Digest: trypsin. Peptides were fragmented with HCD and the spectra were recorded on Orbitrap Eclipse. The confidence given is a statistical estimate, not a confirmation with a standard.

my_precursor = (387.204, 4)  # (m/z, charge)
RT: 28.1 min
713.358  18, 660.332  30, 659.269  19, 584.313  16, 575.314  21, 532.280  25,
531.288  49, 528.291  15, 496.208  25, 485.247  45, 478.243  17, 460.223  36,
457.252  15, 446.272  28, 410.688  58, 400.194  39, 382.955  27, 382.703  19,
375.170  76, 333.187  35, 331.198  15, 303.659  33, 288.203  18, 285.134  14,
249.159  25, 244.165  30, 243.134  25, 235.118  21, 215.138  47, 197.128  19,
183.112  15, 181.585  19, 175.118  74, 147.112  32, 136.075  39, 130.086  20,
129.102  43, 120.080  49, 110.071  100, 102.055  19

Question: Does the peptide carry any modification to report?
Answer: No modification to report.

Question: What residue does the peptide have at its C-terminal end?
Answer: Lysine, K.

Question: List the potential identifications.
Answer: RENPHDAVVFHPK (prob. 0.99)

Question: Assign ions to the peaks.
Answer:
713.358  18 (unknown), 660.332  30 (unknown), 659.269  19 (unknown), 584.313  16 (unknown), 575.314  21 (unknown), 532.280  25 (unknown),
531.288  49 (unknown), 528.291  15 (y(4)), 496.208  25 (unknown), 485.247  45 (unknown), 478.243  17 (unknown), 460.223  36 (b(8)^2),
457.252  15 (unknown), 446.272  28 (unknown), 410.688  58 (b(7)^2), 400.194  39 (b(3)), 382.955  27 (precursor-H2O^4 iso1), 382.703  19 (precursor-H2O^4),
375.170  76 (b(6)^2), 333.187  35 (unknown), 331.198  15 (unknown), 303.659  33 (unknown), 288.203  18 (unknown), 285.134  14 (unknown),
249.159  25 (unknown), 244.165  30 (y(2)), 243.134  25 (unknown), 235.118  21 (unknown), 215.138  47 (unknown), 197.128  19 (unknown),
183.112  15 (unknown), 181.585  19 (unknown), 175.118  74 (unknown), 147.112  32 (y(1)), 136.075  39 (unknown), 130.086  20 (y(1)-NH3),
129.102  43 (y(1)-H2O), 120.080  49 (imm(F)), 110.071  100 (imm(H)), 102.055  19 (imm(E))

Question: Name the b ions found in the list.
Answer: b3, b6, b7 and b8.

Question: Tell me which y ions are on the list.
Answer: y1, y2 and y4.